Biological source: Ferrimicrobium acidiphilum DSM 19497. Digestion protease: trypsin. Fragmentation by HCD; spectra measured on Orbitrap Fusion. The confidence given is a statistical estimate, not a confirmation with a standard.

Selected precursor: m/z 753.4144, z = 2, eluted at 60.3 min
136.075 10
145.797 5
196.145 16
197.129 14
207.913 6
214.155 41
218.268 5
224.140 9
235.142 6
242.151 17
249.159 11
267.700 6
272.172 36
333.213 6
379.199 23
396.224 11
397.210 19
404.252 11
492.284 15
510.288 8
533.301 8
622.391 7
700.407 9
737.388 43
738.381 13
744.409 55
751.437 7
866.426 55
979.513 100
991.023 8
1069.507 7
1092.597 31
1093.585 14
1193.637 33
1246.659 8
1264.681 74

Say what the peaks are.
m/z 214.155: a2
m/z 224.140: b2-H2O
m/z 242.151: b2
m/z 333.213: y3
m/z 396.224: b4-H2O
m/z 397.210: b4-NH3
m/z 404.252: y4
m/z 510.288: b5-NH3
m/z 622.391: b6-H2O
m/z 737.388: y7
m/z 744.409: prec-H2O(2+)
m/z 751.437: b7-H2O
m/z 866.426: y8
m/z 979.513: y9
m/z 1092.597: y10
m/z 1193.637: y11
m/z 1264.681: y12

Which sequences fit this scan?
QIATILEGFEASVK [99%]

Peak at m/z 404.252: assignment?
m/z 404.252 represents y4, namely the last 4 residues (ASVK), charge 1+.

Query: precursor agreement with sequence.
Calculation gives m/z 753.4141, hence an error of +0.4 ppm.

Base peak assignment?
mz=979.513; ion=y9; description=the last 9 residues (LEGFEASVK), charge 1+

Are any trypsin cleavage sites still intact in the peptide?
No missed cleavages.